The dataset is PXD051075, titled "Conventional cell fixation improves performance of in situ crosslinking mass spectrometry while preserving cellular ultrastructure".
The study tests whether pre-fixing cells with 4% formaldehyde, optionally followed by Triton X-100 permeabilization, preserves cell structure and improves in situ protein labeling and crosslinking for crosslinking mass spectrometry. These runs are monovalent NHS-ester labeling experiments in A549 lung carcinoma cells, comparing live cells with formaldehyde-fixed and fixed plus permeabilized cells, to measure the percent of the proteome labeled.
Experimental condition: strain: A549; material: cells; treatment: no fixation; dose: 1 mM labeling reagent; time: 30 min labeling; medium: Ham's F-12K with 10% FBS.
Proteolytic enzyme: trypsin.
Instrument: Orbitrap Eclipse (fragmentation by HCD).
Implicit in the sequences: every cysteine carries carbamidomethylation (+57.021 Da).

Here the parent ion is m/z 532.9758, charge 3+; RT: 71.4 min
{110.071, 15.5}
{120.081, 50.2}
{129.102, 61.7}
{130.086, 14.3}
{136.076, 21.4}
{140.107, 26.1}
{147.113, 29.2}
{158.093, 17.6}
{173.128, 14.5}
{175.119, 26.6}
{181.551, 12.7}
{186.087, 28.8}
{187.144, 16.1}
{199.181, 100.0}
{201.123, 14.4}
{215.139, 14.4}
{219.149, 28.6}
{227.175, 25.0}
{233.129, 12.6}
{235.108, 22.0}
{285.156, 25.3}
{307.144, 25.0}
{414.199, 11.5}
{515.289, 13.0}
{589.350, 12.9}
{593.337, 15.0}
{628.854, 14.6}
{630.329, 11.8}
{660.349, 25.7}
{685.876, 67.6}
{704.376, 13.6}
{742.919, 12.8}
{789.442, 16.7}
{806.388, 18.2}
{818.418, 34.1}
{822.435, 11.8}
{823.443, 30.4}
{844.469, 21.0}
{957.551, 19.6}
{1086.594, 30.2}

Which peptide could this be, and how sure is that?
1) LINAVELK[+56.0262]KPQCK 0.85

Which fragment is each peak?
199.181 is a2+, 685.876 is y11++, 129.102 is y1-H2O+, 1086.594 is y8+, 147.113 is y1+, 660.349 is y5+, 285.156 is NAV internal, 227.175 is b2+, 307.144 is y2+, 844.469 is y6+, 957.551 is y7+, 593.337 is y9++, 628.854 is y10++, 130.086 is y1-NH3+, 414.199 is NAVE internal